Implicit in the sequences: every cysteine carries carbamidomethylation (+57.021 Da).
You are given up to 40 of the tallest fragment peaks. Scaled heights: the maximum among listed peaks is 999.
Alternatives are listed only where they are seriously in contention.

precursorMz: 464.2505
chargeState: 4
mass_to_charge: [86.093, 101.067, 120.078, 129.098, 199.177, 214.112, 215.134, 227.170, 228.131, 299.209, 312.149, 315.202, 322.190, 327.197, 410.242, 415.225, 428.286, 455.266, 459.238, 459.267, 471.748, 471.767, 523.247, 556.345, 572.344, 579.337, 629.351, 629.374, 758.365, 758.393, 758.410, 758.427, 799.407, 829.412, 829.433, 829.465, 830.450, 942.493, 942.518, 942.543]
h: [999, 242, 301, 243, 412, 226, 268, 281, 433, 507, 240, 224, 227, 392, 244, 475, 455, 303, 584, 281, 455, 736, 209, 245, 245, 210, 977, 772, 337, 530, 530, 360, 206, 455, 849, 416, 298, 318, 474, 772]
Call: IGGVQQDTILAEGLHFR
Estimated probability: 99%
PTMs: none; Chemical formula: C82H132N24O25; Calculated monoisotopic mass: 1852.9795 Da; Intensity explained: 42%; Cleavages seen: 10 of 16; Species: Homo sapiens; Measured neutral mass: 1852.973 Da; Order not fixed by the main ion series: I1-G3, Q6-T8, G13-L14, F16-R17
Fragment matches: 322.19 is y2; 459.24 is y3; 629.35 is y5; 758.39 is y6; 829.43 is y7; 415.23 is y7++; 942.52 is y8; 471.77 is y8++; 228.13 is b3; 327.20 is b4; 455.27 is b5; 799.41 is b8; 299.21 is a4; 120.08 is immonium F

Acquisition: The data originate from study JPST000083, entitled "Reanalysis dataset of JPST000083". Species of origin: Homo sapiens. Recorded for this sample: strain: 414C2 induced pluripotent stem cell line; material: cells. Digestion was done with trypsin. Instrument for these spectra: TripleTOF 5600.